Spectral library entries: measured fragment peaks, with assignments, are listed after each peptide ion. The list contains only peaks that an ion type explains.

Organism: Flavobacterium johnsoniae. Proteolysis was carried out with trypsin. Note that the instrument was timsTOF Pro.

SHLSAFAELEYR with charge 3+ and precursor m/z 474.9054
225.098   13 b2
290.655   17 y4++
313.163   12 b6-H2O++
321.155   10 y2-NH3
338.186   14 b3
425.212   21 b4
467.223   100 y3
478.240   24 b5-H2O
496.251   71 b5
580.308   74 y4
615.323   31 a6
625.306   12 b6-H2O
643.326   54 b6
709.353   62 y5
714.361   8 b7
780.387   18 y6
825.385   13 b8-H2O
843.398   13 b8
Certainty: near certain, 99%